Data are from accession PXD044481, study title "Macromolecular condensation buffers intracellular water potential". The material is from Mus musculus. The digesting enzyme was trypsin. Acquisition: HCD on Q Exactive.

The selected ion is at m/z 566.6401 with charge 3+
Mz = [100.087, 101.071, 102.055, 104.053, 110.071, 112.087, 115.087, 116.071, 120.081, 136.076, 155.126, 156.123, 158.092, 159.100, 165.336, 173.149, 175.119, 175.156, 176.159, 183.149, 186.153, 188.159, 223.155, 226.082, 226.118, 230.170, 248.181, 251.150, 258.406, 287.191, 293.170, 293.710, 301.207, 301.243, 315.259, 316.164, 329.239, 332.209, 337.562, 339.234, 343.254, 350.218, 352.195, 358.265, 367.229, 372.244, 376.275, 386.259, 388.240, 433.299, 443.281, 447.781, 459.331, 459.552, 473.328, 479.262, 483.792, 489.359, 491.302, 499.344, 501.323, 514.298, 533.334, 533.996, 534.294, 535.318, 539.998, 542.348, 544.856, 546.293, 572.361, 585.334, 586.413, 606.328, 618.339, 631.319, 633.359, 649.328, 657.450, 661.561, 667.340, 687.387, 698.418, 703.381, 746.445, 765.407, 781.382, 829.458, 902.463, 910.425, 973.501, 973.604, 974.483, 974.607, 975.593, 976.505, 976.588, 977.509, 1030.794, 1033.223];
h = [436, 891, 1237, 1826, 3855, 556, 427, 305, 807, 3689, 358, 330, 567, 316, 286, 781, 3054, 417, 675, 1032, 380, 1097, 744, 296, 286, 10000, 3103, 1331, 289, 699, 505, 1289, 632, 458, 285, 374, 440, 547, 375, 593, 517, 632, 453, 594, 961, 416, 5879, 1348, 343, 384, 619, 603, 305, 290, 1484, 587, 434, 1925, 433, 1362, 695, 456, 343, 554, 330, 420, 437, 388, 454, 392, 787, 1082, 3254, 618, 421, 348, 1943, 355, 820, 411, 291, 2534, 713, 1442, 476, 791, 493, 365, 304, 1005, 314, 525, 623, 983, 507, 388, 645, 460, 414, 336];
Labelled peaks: [(376.275, "y1+"), (489.359, "y2+"), (586.413, "y3+"), (293.710, "y3++"), (657.450, "y4+"), (251.150, "b2+"), (350.218, "b3+"), (479.262, "b4+"), (667.340, "b6+"), (781.382, "b7+"), (910.425, "b8+"), (358.265, "y1-H2O+"), (332.209, "b3-H2O+"), (649.328, "b6-H2O+"), (223.155, "a2+"), (102.055, "immonium E"), (104.053, "immonium M"), (110.071, "immonium H"), (230.170, "cleaved tag")]
Interpretation: HLVESTNEMAPLK(tmt) (99%)
Modifications: a TMT 6/10/11-plex tag on K13
Theoretical neutral mass: 1696.9021 Da
Matched intensity: 39%
Backbone bonds with an ion: 10 of 12
Protein: UDP-glucose:glycoprotein glucosyltransferase 1 (Uggt1, Q6P5E4)
Location: 307-319
Protein's organism: Mus musculus
Observed mass: 1696.898 Da